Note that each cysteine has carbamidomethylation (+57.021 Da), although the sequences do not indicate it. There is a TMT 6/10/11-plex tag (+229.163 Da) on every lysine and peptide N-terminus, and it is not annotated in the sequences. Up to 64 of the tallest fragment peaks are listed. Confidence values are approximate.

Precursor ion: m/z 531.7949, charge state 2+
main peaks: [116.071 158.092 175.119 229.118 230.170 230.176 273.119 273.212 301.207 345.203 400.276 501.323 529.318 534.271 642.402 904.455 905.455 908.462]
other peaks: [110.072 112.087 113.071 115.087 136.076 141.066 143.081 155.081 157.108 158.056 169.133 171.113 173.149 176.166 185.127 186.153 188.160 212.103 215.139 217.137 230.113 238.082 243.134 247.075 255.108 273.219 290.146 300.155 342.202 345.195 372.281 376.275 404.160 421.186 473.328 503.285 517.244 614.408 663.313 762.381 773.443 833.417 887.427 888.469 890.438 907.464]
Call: AVELMDR (99%)
Chemical formula: C42[13C]4H80N11[15N]O14S
Calculated mass: 1061.5742 Da
Share of listed intensity explained: 65%
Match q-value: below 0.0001
Protein match: Cytoskeleton-associated protein 5 (CKAP5, Q14008)
Position in protein: 626-632
Protein's organism: Homo sapiens
Order not shown by the fragments: none
Peak labels: imm R-NH3 112.087, y(1)-H2O 157.108, y(1)-NH3 158.092, y(1) 175.119, int EL-CO 215.139, int VE 229.118, cleaved tag 230.170, int EL 243.134, int MD 247.075, y(2)-NH3 273.119, a(1) 273.212, y(2) 290.146, b(1) 301.207, int VEL 342.202, a(2) 372.281, b(2) 400.276, y(3)-NH3 404.160, y(3) 421.186, a(3) 501.323, y(4)-NH3 517.244, b(3) 529.318, y(4) 534.271, a(4) 614.408, b(4) 642.402, y(5) 663.313, y(6) 762.381, b(5) 773.443, b(6) 888.469

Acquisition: Species sampled: Homo sapiens. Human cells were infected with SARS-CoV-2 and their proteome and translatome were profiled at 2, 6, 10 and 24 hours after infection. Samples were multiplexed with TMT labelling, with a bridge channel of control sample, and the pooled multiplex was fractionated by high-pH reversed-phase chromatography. Proteins were subjected to digestion with trypsin. The spectra come from Q Exactive HF, and fragmentation was by HCD.